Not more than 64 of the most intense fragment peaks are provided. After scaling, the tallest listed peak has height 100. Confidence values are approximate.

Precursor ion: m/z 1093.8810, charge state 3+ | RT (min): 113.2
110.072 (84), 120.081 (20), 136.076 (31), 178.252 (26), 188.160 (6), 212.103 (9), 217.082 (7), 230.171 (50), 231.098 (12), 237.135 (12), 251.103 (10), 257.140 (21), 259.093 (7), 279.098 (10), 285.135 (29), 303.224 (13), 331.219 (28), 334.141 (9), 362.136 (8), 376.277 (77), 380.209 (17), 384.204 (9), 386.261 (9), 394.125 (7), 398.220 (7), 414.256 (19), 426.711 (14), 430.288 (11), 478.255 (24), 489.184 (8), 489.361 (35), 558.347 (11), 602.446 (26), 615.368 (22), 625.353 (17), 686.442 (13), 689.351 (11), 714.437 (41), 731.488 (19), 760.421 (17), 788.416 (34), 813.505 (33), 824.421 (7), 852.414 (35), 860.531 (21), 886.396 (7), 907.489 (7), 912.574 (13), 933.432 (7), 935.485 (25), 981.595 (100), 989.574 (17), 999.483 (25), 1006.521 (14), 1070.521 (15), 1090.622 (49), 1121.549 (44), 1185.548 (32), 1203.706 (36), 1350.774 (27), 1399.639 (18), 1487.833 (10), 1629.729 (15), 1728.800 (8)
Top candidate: (tmt)-TM(ox)PNYFADYDTEVHFITEEELIK(tmt)
Confidence: near certain
Mods: a TMT 6/10/11-plex tag on the N-terminus, oxidation on M2 and a TMT 6/10/11-plex tag on K23; Molecular formula: C144[13C]8H225N29[15N]2O47S; Monoisotopic mass: 3278.6099 Da; Matched intensity: 74%; Protein match: Meso-diaminopimelate D-dehydrogenase (Dhaf_0187, B8FZH2); Species: Desulfitobacterium hafniense; Measured neutral mass: 3278.621 Da; Residues whose order the peaks leave open: P3-N4, Y9-V13
Matched peaks: 376.277 is y1+ +K(tmt) | 489.361 is y2+ +I | 602.446 is y3+ +L | 731.488 is y4+ +E | 860.531 is y5+ +E | 989.574 is y6+ +E | 1090.622 is y7+ +T | 1203.706 is y8+ +I | 1350.774 is y9+ +F | 1487.833 is y10+ +H | 331.219 is b1+ +(tmt)-T | 478.255 is b2+ +M(ox) | 689.351 is b4+ +PN | 852.414 is b5+ +Y | 999.483 is b6+ +F | 1070.521 is b7+ +A | 1185.548 is b8+ +D | 414.256 is b2-CH4SO+ | 625.353 is b4-CH4SO+ | 788.416 is b5-CH4SO+ | 935.485 is b6-CH4SO+ | 1006.521 is b7-CH4SO+ | 1121.549 is b8-CH4SO+ | 1399.639 is b10-CH4SO+ | 1629.729 is b12-CH4SO+ | 1728.800 is b13-CH4SO+ | 303.224 is a1+ | 824.421 is a5+ | 212.103 is internal-PN | 217.082 is internal-DT | 231.098 is internal-TE | 237.135 is internal-VH | 251.103 is internal-DY-CO | 257.140 is internal-HF-CO | 259.093 is internal-EE | 279.098 is internal-DY | 285.135 is internal-HF | 334.141 is internal-FAD | 384.204 is internal-VHF | 394.125 is internal-DYD | 398.220 is internal-HFI | 489.184 is internal-TEEE | 110.072 is imm(H) | 120.081 is imm(F) | 136.076 is imm(Y) | 230.171 is cleaved tag

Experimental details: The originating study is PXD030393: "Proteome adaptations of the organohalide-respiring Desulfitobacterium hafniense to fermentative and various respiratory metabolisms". Organism: Desulfitobacterium hafniense DCB-2. Digestion protease: trypsin. The measurements used Orbitrap Fusion Lumos as the mass spectrometer and HCD for fragmentation.